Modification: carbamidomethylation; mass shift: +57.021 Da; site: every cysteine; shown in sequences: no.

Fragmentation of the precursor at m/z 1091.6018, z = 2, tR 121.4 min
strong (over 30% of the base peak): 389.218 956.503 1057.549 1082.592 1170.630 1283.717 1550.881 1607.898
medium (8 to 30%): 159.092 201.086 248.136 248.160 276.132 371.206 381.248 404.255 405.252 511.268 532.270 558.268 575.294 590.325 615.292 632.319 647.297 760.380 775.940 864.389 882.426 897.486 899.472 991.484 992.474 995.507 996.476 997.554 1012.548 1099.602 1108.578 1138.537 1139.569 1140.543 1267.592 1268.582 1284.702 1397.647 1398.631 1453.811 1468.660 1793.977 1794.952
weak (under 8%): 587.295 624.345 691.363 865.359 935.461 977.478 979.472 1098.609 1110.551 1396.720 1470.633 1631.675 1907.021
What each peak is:
- y5, 532.270
- y6 +D, 647.297
- y7 +L, 760.380
- y9 +PV, 956.503
- y10 +T, 1057.549
- y11 +I, 1170.630
- y12 +L, 1283.717
- y14 +GL, 1453.811
- y15 +P, 1550.881
- y15++, 775.940
- y16 +G, 1607.898
- y17 +W, 1793.977
- y17++, 897.486
- b2 +QF, 276.132
- b3 +L, 389.218
- b4 +W, 575.294
- b5 +G, 632.319
- b8 +PGL, 899.472
- b9 +L, 1012.548
- b18, 1907.021
- b3-H2O, 371.206
- b4-NH3, 558.268
- b5-NH3, 615.292
- a2, 248.136
- prec-H2O++, 1082.592
- int AE, 201.086
- int PGLL, 381.248
- immonium W, 159.092
Hits:
  QFLWGPGLLITPVLDQGAEK (very high, 99%)
Molecular formula: C103H160N24O28; Calculated mass: 2181.1834 Da; Mass error: +2.6 ppm; Explained intensity: 65%; Backbone bonds with an ion: 13 of 19; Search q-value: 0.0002; Precursor neutral mass: 2181.189 Da

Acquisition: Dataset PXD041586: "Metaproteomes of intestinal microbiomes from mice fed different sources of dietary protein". Experimental condition: strain: C57BL/6J; material: feces; treatment: 20% casein protein diet. Digestion of the proteins employed trypsin. Recorded with HCD fragmentation (instrument: Q Exactive HF).